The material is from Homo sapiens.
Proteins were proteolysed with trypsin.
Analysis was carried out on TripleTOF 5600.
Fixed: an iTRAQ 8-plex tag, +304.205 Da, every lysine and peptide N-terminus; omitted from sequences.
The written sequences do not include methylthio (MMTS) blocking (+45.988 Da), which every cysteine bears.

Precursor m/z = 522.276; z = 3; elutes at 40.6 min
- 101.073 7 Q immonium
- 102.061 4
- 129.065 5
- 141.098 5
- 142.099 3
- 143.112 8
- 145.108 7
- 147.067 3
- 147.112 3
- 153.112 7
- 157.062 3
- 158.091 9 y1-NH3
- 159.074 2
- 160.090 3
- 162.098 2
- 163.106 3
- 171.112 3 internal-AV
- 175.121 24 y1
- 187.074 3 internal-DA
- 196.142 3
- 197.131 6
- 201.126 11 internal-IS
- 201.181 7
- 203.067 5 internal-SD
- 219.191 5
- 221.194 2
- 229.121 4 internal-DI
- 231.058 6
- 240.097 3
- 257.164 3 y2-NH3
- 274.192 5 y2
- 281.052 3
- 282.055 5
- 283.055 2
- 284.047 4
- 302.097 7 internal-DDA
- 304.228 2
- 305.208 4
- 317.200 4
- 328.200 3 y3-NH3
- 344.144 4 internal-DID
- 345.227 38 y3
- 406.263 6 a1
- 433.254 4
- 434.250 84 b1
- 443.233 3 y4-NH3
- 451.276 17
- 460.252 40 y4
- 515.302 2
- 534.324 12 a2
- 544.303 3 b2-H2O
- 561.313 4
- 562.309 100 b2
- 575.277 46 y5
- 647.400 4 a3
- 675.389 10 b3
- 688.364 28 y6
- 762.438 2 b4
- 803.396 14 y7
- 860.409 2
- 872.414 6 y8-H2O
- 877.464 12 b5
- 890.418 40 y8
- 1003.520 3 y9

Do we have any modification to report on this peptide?
No modification to report.

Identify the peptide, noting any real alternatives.
1. EQISDIDDAVR (prob. 99%)

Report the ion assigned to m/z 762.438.
The peak at m/z 762.438 belongs to b4, i.e. the first 4 residues (EQIS), charge 1+.

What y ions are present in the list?
y1, y2, y3, y4, y5, y6, y7, y8 and y9.

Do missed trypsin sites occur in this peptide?
None present.